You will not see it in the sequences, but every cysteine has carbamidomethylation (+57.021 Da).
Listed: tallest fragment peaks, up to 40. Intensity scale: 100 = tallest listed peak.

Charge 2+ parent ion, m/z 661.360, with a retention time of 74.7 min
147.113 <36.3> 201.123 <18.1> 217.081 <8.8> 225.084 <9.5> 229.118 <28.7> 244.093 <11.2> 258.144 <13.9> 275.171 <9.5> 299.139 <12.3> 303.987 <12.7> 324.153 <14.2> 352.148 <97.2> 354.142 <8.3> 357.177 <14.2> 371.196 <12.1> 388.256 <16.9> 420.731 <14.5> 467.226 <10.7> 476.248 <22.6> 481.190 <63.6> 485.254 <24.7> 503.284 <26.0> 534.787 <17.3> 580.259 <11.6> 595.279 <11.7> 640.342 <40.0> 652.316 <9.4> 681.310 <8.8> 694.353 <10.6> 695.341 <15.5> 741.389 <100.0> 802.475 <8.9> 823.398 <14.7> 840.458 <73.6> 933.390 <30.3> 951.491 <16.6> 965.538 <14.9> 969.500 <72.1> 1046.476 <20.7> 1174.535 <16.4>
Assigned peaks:
* 503.28 = y4
* 802.48 = y7 +LVS
* 965.54 = y8 +Y
* 244.09 = b2 +NE
* 357.18 = b3 +L
Best candidate: NELYLVSLSQR - 90%
Elemental formula: C58H96N16O19 | Explained intensity: 8% | Cleavages seen: 4 of 10 | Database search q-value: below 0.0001 | Source protein: GRIP and coiled-coil domain containing 2 (GCC2, E1BB16) | Location: 565-575 | Protein's organism: Bos taurus | Measured neutral mass: 1320.705 Da | Residues the ladder does not order: N1-E2, L5-S7, L8-R11

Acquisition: In terms of species, the sample is from Bos taurus. Sample conditions: material: testes parenchyma. Digest: trypsin. Acquisition: HCD on Q Exactive.